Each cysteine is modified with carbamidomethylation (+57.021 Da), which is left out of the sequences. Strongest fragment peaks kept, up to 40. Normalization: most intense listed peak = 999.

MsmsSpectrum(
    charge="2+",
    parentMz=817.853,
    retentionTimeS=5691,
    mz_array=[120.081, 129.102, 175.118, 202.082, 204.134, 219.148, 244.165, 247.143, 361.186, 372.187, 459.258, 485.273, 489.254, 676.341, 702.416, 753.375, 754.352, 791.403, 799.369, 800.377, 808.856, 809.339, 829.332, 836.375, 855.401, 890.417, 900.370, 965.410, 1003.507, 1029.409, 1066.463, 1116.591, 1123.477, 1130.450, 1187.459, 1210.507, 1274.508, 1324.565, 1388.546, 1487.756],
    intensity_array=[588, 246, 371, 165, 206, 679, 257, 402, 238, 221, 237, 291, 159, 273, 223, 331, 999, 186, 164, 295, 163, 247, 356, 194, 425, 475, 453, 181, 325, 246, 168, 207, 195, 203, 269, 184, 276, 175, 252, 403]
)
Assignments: [(175.118, "y1"), (829.332, "y6"), (900.370, "y7"), (1029.409, "y8"), (1130.450, "y9"), (1274.508, "y11"), (1388.546, "y12"), (247.143, "b2"), (361.186, "b3"), (836.375, "y7-CH4SO"), (965.410, "y8-CH4SO"), (1066.463, "y9-CH4SO"), (1123.477, "y10-CH4SO"), (1210.507, "y11-CH4SO"), (219.148, "a2"), (809.339, "precursor-NH3++"), (120.081, "Imm-F")]
Peptide call: FVNSGTEACM(+15.99)SM(+15.99)LR (confident, 99%)
Calculated mass: 1633.6898 Da | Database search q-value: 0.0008 | Measured neutral mass: 1633.691 Da

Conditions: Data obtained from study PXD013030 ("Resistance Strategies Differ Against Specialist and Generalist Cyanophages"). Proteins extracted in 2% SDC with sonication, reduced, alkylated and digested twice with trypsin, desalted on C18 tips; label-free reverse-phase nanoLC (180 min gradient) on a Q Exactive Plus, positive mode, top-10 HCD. The sample was digested using trypsin. How were the ions fragmented? By HCD.